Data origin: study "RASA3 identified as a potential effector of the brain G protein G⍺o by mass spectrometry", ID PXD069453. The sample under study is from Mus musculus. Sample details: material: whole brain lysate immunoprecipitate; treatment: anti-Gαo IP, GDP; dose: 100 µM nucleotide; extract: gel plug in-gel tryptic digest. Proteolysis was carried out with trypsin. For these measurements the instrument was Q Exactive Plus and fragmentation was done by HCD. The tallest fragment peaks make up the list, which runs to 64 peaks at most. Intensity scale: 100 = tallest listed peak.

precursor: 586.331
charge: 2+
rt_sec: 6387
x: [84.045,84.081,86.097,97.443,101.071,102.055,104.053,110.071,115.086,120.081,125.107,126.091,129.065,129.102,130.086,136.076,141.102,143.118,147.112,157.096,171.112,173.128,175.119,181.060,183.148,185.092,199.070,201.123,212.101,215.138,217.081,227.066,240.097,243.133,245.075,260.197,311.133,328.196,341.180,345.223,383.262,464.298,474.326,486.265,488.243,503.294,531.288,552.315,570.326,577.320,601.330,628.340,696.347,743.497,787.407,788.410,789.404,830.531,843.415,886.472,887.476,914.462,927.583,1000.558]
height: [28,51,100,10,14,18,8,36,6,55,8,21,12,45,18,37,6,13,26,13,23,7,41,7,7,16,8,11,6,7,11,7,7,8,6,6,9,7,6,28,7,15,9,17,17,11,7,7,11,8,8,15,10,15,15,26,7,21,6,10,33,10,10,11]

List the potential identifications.
EDPSGVILTLK - almost certain, 99%

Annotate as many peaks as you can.
- immonium E-H2O, 84.05
- immonium K-NH3, 84.08
- immonium L/I, 86.10
- a1, 102.06
- y1-H2O, 129.10
- y1-NH3, 130.09
- y1, 147.11
- a2, 217.08
- b2-H2O, 227.07
- b2, 245.08
- y2, 260.20
- internal PSGV, 341.18
- internal GVIL, 383.26
- y9++, 464.30
- y4, 474.33
- parent-H2O++, 577.32
- y7, 743.50
- y8, 830.53
- y9, 927.58